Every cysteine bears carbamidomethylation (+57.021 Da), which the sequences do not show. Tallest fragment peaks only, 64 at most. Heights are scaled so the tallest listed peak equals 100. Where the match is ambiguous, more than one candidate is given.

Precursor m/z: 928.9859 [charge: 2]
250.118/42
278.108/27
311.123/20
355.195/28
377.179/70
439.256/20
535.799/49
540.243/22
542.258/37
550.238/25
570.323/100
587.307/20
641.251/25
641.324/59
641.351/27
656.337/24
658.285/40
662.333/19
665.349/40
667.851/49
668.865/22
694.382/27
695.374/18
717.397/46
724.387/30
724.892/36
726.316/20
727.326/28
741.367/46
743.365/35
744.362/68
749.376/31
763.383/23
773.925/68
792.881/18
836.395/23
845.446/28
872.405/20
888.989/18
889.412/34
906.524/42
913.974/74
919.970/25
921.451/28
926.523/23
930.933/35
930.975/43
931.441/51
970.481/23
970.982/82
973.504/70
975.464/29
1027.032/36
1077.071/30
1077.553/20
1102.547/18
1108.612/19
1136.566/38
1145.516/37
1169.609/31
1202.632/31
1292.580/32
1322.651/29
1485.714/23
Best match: NADLQVLKPEPELVYE (prob. 70%); alternatively another sequence or form (prob. 30%)
Peak annotations: 773.925 [b14++], 641.324 [b6], 667.851 [b12++], 542.258 [b5], 724.892 [b13++ 13C], 749.376 [y6], 724.387 [b13++], 975.464 [y8], 919.970 [p-H2O++], 311.123 [y2]

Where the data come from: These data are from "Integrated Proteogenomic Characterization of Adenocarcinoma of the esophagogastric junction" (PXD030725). The sample derives from Homo sapiens. Sample details: material: esophagogastric junction tissue. enzyme=trypsin. The mass spectrometer was autoflex.